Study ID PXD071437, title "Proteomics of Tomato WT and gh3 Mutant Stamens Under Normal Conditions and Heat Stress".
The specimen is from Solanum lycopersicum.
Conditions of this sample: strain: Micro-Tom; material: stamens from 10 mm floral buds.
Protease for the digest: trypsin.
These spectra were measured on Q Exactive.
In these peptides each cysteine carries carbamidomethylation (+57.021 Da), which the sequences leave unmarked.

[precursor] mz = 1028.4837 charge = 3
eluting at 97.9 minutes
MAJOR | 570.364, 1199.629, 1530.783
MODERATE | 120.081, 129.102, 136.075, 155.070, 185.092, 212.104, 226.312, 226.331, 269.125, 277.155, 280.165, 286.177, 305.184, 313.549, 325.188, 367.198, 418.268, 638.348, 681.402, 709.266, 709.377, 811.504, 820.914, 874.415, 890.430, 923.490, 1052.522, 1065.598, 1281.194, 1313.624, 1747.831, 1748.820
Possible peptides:
1) ISDYM[Oxidation]NVSPVTLPSSYNFEDVAGYIASK, 0.90
Elemental formula: C138H207N31O47S; Mass error: -6.1 ppm; Intensity explained: 27%; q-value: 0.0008; Protein: Inosine-5'-monophosphate dehydrogenase (LOC101266279, A0A3Q7IKJ5); Residues: 158-185; Protein's organism: Solanum lycopersicum; Neutral mass: 3082.429 Da
Peak labels:
305.184: y3
418.268: y4
638.348: y6
709.377: y7
923.490: y9
1052.522: y10
1313.624: y12
1747.831: y16
874.415: y16^2
129.102: y1-H2O
120.081: imm F
136.075: imm Y